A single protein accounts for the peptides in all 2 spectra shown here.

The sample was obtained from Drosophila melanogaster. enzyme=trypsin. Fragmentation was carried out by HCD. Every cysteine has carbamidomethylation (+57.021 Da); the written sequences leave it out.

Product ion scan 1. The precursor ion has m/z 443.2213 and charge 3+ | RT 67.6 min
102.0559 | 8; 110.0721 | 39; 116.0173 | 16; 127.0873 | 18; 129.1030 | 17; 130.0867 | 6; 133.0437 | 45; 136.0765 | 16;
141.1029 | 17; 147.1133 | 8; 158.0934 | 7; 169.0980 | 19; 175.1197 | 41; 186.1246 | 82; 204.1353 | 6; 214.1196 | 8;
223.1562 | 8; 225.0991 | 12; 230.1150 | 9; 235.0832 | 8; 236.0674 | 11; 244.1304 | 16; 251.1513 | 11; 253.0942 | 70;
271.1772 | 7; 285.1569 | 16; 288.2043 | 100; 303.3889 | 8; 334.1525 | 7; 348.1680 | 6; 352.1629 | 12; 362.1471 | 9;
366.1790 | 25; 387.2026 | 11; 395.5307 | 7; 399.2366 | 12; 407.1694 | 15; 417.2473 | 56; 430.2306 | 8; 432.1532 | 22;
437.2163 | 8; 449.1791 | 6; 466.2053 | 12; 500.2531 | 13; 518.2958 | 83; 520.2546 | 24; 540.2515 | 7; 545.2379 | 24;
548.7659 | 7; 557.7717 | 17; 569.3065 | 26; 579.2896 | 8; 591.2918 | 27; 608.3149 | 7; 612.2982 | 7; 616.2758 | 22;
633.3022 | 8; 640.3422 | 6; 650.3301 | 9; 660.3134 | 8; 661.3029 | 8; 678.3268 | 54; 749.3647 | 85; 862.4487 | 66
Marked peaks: 288.2043 = y2, 749.3647 = y6, 518.2958 = y4, 186.1246 = a2, 253.0942 = int(DH), 862.4487 = y7, 417.2473 = y3, 678.3268 = y5, 133.0437 = immonium C(cam), 175.1197 = y1, 110.0721 = immonium H, 366.1790 = y6-H2O^2, 557.7717 = y9^2, 500.2531 = y8^2, 352.1629 = int(VDH), 225.0991 = int(DH-CO), 399.2366 = y3-H2O, 466.2053 = b4, 251.1513 = int(HL), 650.3301 = b6, 633.3022 = b6-NH3, 102.0559 = immonium E, 660.3134 = y5-H2O, 223.1562 = int(HL-CO), 579.2896 = b5, 437.2163 = parent-H2O^3, 661.3029 = y5-NH3, 214.1196 = b2, 271.1772 = y2-NH3, 158.0934 = y1-NH3, 548.7659 = y9-H2O^2, 449.1791 = b4-NH3
Possible sequences:
1. NVDHLACTEIR (secure)

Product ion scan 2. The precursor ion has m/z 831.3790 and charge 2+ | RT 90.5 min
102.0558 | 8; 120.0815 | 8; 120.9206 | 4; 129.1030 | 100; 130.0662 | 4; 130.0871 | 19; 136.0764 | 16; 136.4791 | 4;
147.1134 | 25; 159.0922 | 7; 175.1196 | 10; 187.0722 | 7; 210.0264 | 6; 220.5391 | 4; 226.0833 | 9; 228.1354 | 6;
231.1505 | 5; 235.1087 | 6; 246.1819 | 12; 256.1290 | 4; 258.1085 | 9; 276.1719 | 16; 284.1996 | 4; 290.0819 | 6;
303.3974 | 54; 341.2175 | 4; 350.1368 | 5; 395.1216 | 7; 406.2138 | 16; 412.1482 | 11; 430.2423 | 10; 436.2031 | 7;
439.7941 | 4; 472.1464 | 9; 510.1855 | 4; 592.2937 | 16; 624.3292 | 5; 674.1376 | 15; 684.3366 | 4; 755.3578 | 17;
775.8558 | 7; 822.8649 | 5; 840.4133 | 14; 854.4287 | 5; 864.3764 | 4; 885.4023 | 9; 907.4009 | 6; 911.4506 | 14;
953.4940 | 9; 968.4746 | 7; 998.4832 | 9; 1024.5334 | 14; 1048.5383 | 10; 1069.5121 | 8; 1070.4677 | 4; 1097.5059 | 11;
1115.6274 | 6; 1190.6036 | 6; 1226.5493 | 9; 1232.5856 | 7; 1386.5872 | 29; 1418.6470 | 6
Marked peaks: 129.1030 = y1-H2O, 1386.5872 = y10, 147.1134 = y1, 130.0871 = y1-NH3, 755.3578 = y5, 592.2937 = y4, 406.2138 = y3, 136.0764 = immonium Y, 276.1719 = b2, 246.1819 = y2, 1097.5059 = y8, 1226.5493 = y9, 102.0558 = immonium E, 120.0815 = immonium F, 436.2031 = b3, 159.0922 = immonium W, 968.4746 = y7, 907.4009 = b7, 822.8649 = parent-NH3^2, 854.4287 = y6, 1070.4677 = b8, 510.1855 = int(YWC)
Possible sequences:
1. FKCEENVYWCVK (secure)

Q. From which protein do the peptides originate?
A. Mitochondrial inner membrane protease ATP23 (Dmel\CG5131, Q9VJD0).

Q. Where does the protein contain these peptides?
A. FKCEENVYWCVK (87-98), NVDHLACTEIR (179-189).

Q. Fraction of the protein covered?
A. The peptides include 23 of the 283 residues of the protein (8%).